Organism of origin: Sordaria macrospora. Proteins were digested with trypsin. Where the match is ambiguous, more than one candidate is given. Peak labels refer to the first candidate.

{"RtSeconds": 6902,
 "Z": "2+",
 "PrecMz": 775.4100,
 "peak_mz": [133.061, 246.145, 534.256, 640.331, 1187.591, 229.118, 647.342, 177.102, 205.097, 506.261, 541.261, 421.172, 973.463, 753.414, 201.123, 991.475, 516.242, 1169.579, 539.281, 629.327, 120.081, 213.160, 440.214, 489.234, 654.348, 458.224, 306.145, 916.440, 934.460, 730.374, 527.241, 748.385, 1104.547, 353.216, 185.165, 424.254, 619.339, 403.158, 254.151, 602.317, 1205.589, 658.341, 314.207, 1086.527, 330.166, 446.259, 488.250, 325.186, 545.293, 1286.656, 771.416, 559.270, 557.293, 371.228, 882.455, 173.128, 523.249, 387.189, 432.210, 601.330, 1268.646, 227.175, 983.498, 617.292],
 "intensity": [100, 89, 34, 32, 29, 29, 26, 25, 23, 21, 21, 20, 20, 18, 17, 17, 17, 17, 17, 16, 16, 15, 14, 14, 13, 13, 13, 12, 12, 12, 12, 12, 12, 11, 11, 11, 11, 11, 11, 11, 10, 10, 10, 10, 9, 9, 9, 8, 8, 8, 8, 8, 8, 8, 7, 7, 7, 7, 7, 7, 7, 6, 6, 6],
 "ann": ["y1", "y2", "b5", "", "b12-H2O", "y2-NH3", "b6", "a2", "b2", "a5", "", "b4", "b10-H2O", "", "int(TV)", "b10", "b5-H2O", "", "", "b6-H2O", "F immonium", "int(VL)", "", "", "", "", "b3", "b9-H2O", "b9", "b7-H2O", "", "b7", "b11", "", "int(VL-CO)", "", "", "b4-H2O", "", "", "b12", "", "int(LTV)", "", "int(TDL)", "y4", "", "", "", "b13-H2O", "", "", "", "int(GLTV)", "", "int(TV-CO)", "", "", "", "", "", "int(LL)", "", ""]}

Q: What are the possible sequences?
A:
* GFTDLLTDAGLTVLN, probability 99%